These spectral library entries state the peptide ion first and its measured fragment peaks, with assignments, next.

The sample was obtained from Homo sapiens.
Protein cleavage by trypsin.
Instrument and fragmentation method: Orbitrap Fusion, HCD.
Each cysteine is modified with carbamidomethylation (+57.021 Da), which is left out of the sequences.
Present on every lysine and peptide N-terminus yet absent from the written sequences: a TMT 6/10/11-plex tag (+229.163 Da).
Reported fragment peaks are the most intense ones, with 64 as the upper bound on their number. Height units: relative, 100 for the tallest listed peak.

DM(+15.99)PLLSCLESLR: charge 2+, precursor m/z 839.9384
120.081 = 26
133.043 = 6 = Imm-C(cam)
136.075 = 16
158.092 = 8 = y1-NH3
169.096 = 6
169.133 = 6
173.128 = 5
173.149 = 8
175.118 = 32 = y1
175.156 = 5
186.152 = 8
188.159 = 8
226.257 = 6
230.170 = 93 = tag ion
248.180 = 29
273.212 = 10
317.201 = 26 = a1
343.253 = 5
345.196 = 29 = b1
375.235 = 11 = y3
376.277 = 21
398.298 = 5
400.235 = 7
416.250 = 6
426.289 = 11
428.234 = 11 = b2-CH4SO
489.358 = 8
492.230 = 5 = b2
525.363 = 8
596.403 = 6
615.370 = 5
638.373 = 9 = b4-CH4SO
660.318 = 8
661.321 = 10
740.473 = 5
751.456 = 6 = b5-CH4SO
772.901 = 6
798.934 = 5
807.938 = 100 = parent-CH4SO^2
811.503 = 4
832.424 = 7
860.418 = 9
864.423 = 9 = y7
977.513 = 7 = y8
998.517 = 6 = b7-CH4SO
1083.559 = 6
1144.592 = 5
1154.592 = 8
1185.625 = 13
1187.642 = 27 = y10
1240.637 = 6 = b9-CH4SO
1253.661 = 7
1270.677 = 23 = y11-CH4SO
1385.697 = 6
1449.798 = 8
1456.747 = 13
1457.750 = 16
1459.753 = 18
1460.756 = 20
1519.876 = 5
1520.828 = 11
1521.840 = 14
1522.846 = 14
1523.840 = 19
Certainty: 99%